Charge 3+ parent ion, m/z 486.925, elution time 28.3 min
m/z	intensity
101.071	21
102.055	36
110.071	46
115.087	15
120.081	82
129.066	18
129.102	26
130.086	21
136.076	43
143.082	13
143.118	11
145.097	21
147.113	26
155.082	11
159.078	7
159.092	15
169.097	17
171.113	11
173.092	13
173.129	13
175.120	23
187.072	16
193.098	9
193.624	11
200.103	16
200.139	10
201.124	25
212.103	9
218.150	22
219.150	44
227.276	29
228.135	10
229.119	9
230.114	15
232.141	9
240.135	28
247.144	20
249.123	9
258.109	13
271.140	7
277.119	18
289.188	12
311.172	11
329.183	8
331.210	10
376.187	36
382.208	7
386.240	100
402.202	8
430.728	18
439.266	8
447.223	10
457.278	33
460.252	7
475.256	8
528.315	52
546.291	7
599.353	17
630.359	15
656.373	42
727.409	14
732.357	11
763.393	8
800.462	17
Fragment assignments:
* 147.113 = y1
* 218.150 = y2
* 289.188 = y3
* 145.097 = y3++
* 386.240 = y4
* 193.624 = y4++
* 457.278 = y5
* 528.315 = y6
* 599.353 = y7
* 656.373 = y8
* 727.409 = y9
* 247.144 = b2
* 376.187 = b3
* 475.256 = b4
* 546.291 = b5
* 732.357 = b7
* 129.102 = y1-H2O
* 130.086 = y1-NH3
* 200.139 = y2-H2O
* 201.124 = y2-NH3
* 219.150 = a2
* 101.071 = AG-CO internal
* 115.087 = AA-CO internal
* 129.066 = AG internal
* 143.082 = AA internal
* 143.118 = VA-CO internal
* 159.078 = GE-CO internal
* 169.097 = AP internal
* 171.113 = VA internal
* 187.072 = GE internal
* 200.103 = AGA internal
* 228.135 = VAG internal
* 229.119 = EV internal
* 240.135 = AAP internal
* 249.123 = FE-CO internal
* 258.109 = AGE internal
* 271.140 = AGAA internal
* 277.119 = FE internal
* 311.172 = AAAP internal
* 447.223 = FEVA internal
* 102.055 = imm(E)
* 120.081 = imm(F)
Candidates:
  VFEVAGEAGAAAPAAK, probability 0.99
PTMs: none
Share of listed intensity explained: 73%
Backbone bonds with an ion: 13 of 15
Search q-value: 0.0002
Neutral mass: 1457.753 Da
Order not fixed by the main ion series: V1-F2, G6-E7

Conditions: Digest: trypsin. Peptides were fragmented with HCD.